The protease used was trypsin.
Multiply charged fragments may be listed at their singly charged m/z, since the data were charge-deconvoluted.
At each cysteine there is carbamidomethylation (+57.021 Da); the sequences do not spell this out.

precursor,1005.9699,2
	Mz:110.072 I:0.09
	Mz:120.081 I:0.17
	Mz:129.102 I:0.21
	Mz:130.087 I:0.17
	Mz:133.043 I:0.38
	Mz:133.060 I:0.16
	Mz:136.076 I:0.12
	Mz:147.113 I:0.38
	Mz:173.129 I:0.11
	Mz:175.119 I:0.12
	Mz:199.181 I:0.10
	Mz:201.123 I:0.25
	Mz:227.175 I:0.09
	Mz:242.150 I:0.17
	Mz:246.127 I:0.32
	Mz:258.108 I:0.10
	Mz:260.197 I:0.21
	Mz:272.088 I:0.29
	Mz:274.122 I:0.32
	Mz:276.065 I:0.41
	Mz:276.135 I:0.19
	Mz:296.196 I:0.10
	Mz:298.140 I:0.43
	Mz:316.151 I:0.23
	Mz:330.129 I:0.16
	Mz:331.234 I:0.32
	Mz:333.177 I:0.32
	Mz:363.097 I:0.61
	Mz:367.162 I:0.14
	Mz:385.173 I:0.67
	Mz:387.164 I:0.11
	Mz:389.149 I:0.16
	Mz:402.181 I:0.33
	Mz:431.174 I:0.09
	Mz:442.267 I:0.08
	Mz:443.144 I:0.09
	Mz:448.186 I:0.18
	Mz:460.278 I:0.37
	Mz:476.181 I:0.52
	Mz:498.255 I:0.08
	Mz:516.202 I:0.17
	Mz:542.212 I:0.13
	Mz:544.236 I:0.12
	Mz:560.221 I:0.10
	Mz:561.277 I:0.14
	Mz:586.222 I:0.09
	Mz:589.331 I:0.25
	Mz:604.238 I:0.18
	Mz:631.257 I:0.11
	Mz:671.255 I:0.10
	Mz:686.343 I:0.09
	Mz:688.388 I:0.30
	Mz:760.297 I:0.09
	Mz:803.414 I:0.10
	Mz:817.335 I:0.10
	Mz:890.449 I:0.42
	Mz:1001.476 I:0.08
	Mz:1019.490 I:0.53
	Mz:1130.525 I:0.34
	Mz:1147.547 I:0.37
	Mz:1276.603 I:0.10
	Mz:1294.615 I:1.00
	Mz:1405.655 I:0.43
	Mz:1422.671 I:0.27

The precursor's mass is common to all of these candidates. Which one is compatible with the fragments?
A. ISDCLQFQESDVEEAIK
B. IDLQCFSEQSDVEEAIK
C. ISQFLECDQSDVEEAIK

A, namely ISDCLQFQESDVEEAIK. b and y ions with a match: 14 for A, 8 for B and 9 for C.

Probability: 99%
What each peak is: {"1294.615": "y11", "363.097": "int. SDC", "1019.490": "y9", "476.181": "b4", "298.140": "b3-H2O", "1405.655": "y12-NH3", "890.449": "y8", "276.065": "int. DC", "147.113": "y1", "133.043": "imm. C(cam)", "1147.547": "y10", "460.278": "y4", "1130.525": "y10-NH3", "402.181": "int. CLQ", "246.127": "int. CL-CO", "331.234": "y3", "274.122": "int. CL", "688.388": "y6", "1422.671": "y12", "201.123": "b2", "316.151": "b3", "260.197": "y2", "129.102": "y1-H2O", "276.135": "int. QF", "448.186": "a4", "120.081": "imm. F", "130.087": "y1-NH3", "242.150": "int. LQ", "330.129": "int. EEA", "389.149": "int. DCL", "173.129": "a2", "258.108": "int. QE", "1276.603": "y11-H2O", "803.414": "y7", "431.174": "int. ESDV", "1001.476": "y9-H2O", "442.267": "y4-H2O"}